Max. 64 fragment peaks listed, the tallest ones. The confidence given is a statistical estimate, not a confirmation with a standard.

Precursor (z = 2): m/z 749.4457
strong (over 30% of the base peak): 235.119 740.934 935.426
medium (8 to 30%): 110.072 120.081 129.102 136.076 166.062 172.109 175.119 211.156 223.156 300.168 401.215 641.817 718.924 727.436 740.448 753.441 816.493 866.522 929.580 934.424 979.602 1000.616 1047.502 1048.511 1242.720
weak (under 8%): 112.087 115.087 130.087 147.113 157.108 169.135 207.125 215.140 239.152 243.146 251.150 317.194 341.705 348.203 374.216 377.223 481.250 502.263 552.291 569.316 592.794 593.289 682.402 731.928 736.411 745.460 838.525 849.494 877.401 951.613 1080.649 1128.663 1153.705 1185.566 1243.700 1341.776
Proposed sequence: RVNQAIALLTTGAR[Methyl] - leaning, 75%
Interpreted peaks: p-17^2+ = 740.934, b8 = 866.522, b7 = 753.441, y1-17 = 172.109, y12 = 1242.720, y8 = 816.493, y10 = 1000.616, y3-17 = 300.168, b9 = 979.602, p-18^2+ = 740.448, y9 = 929.580, y4-17 = 401.215, Imm-R-17 = 112.087, b6 = 682.402, b7-17 = 736.411, b2-17 = 239.152, y13 = 1341.776, a8 = 838.525, y5-17 = 502.263, b8-17 = 849.494, a9 = 951.613, b7^2+ = 377.223, y7 = 745.460, y3 = 317.194, y2-17 = 243.146, b4-17 = 481.250, b5-17 = 552.291, y11 = 1128.663, b5 = 569.316, b10 = 1080.649, int. LT = 215.140

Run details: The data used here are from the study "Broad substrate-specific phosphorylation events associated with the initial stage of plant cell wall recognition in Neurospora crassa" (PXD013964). The sample was obtained from Neurospora crassa. The digesting enzyme was trypsin. The mass spectrometer was Q Exactive.